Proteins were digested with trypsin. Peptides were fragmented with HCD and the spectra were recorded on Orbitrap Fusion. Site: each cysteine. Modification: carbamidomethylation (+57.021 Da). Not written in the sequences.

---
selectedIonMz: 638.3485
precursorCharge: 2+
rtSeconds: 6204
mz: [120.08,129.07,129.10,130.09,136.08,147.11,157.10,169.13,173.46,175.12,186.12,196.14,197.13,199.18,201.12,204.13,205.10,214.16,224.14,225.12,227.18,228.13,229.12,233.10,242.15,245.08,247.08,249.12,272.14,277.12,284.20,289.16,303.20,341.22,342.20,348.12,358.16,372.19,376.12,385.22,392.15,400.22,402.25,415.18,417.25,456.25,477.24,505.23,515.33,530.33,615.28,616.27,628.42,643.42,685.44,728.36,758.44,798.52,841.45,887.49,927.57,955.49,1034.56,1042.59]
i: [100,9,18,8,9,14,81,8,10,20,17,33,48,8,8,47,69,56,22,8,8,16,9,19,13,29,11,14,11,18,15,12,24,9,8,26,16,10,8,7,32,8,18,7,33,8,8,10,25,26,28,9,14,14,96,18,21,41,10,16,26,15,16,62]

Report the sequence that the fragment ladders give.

The neutral mass of the precursor (m/z 638.3485, 2+) is 1274.682 Da.

y ladder, starting at 19.018 for water plus a proton, read from the C-terminus:
y1 147.11: +128.09 = K
y2 204.13: +57.02 = G
y3 303.20: +99.07 = V
y4 417.25: +114.05 = N
y5 530.33: +113.08 = L/I
y6 643.42: +113.09 = L/I
y7 758.44: +115.02 = D
y8 887.49: +129.05 = E
y9 1034.56: +147.07 = F
Gap between the last y ion and the whole peptide (MH+): 241.13 = a gap consistent with L/I + Q

Combined: <gap 241.13>FEDLLNVGK. These steps give only the mass of each gap. L is written for L/I.

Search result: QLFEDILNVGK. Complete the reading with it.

QL accounts for the 241.13 gap (calc. 241.143).
The whole peptide comes to 1274.687 Da, against 1274.682 measured.

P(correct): 99%
Peak labels: 120.08 imm F | 129.10 y_1-H2O | 130.09 y_1-NH3 | 147.11 y_1 | 186.12 y_2-H2O | 204.13 y_2 | 214.16 a_2 | 224.14 b_2-H2O | 225.12 b_2-NH3 | 242.15 b_2 | 303.20 y_3 | 341.22 ILN internal | 342.20 DIL internal | 358.16 EDI internal | 372.19 b_3-NH3 | 392.15 FED internal | 400.22 y_4-NH3 | 417.25 y_4 | 456.25 DILN internal | 505.23 LFED internal | 530.33 y_5 | 615.28 b_5-H2O | 643.42 y_6 | 728.36 b_6-H2O | 758.44 y_7 | 841.45 b_7-H2O | 887.49 y_8 | 955.49 b_8-H2O | 1034.56 y_9
Likely interfering peptide: TMDELGLLLNR (2+), giving 175.12 y_1 | 233.10 b_2 | 289.16 y_2 | 348.12 b_3 | 402.25 y_3 | 515.33 y_4 | 628.42 y_5 | 685.44 y_6 | 798.52 y_7 | 927.57 y_8 | 1042.59 y_9